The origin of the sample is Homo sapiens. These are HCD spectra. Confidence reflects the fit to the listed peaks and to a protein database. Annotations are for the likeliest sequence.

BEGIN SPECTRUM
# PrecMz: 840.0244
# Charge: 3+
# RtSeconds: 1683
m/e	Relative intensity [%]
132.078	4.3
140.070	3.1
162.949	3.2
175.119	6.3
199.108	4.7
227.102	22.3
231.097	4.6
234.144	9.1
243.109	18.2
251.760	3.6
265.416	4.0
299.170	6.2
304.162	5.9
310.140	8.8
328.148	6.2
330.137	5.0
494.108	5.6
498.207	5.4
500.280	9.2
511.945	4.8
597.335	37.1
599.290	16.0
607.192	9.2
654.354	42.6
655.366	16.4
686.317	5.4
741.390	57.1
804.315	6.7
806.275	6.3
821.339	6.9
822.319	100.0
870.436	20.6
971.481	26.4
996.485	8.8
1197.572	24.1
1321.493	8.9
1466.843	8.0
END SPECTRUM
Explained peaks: 175.12 [y1], 199.11 [int PE-CO], 227.10 [int PE], 231.10 [int ET], 243.11 [b2], 299.17 [y5^2+], 304.16 [y2], 310.14 [int PET-H2O], 328.15 [int PET], 330.14 [b3], 498.21 [b4-H2O], 500.28 [y4], 597.34 [y5], 599.29 [y11^2+], 654.35 [y6], 741.39 [y7], 804.32 [b7], 870.44 [y8], 971.48 [y9], 1197.57 [y11], 1321.49 [b12]
Sequence: NQSWNSSGSEEDPETESGPPVER (confidence 0.99)
PTMs: none | Elemental formula: C102H152N30O45 | Calculated monoisotopic mass: 2517.0528 Da | Mass error: -0.6 ppm | Cleavages seen: 12 of 22 | Source protein: Ceramide transfer protein (CERT1, Q9Y5P4) | Protein positions: 4-26 | Species: Homo sapiens | Residues the ladder does not order: N1-Q2, W4-S7, G8-D12, P13-E14, P20-V21